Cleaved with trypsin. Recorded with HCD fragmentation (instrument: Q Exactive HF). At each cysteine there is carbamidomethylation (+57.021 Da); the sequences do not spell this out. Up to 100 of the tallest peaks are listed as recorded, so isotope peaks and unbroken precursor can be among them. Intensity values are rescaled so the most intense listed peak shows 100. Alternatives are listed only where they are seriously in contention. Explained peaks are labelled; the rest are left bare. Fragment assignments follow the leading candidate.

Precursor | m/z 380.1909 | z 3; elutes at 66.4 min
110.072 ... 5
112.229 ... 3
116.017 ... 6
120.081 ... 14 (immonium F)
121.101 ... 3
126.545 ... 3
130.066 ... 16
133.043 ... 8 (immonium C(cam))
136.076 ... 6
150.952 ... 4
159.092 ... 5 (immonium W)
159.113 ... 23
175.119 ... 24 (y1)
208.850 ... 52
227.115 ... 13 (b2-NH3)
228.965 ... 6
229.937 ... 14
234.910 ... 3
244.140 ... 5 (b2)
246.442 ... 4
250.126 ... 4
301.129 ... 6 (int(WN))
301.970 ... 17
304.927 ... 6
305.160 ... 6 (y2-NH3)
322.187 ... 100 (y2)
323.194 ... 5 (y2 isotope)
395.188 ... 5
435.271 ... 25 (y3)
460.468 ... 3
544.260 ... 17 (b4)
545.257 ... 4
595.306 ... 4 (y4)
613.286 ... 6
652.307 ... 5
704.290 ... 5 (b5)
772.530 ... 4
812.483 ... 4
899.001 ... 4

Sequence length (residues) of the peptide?
Its length is 8 residues.

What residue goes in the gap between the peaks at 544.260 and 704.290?
The gap is 160.030, which matches cysteine (C) with carbamidomethylation, residue mass 160.031.

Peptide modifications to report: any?
None to report.

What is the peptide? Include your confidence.
SRWNCLFR
Confidence: 0.99
Alternatives: none

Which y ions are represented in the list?
y1, y2, y3 and y4.